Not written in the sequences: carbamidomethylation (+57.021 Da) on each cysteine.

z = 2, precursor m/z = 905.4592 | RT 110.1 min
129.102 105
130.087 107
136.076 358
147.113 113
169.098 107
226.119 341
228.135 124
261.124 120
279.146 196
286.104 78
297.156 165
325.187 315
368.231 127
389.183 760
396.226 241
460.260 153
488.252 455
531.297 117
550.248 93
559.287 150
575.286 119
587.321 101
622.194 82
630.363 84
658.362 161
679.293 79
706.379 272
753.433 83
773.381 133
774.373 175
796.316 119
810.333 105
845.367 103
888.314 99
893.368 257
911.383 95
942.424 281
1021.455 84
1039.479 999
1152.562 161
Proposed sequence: APQVYVLPPPE[-18.0106]EEMTK - very low, 25%; or APQVYVLPPPEEEMT[-18.0106]K - very low, 25%; or APQVYVLPPPEE[-18.0106]EMTK - very low, 20%; or APQVYVLPPPEEE[-18.0106]MTK - very low, 20%
Measured neutral mass: 1808.904 Da
Labelled peaks, assuming the first:
129.102 105 y1-H2O+
130.087 107 y1-NH3+
136.076 358 Imm-Y
147.113 113 y1+
169.098 107 b2+
226.119 341 internal PQ
228.135 124 internal QV
261.124 120 n/a
279.146 196 b3-H2O+
286.104 78 n/a
297.156 165 b3+
325.187 315 internal PQV
368.231 127 a4+
389.183 760 n/a
396.226 241 b4+
460.260 153 n/a
488.252 455 internal PQVY
531.297 117 a5+
550.248 93 n/a
559.287 150 b5+
575.286 119 n/a
587.321 101 internal PQVYV
622.194 82 n/a
630.363 84 a6+
658.362 161 b6+
679.293 79 n/a
706.379 272 n/a
753.433 83 b7-H2O+
773.381 133 n/a
774.373 175 n/a
796.316 119 n/a
810.333 105 n/a
845.367 103 y7+
888.314 99 n/a
893.368 257 n/a
911.383 95 n/a
942.424 281 y8+
1021.455 84 y9-H2O+
1039.479 999 y9+
1152.562 161 y10+

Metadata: Protease for the digest: trypsin. These are HCD spectra acquired on Q Exactive HF.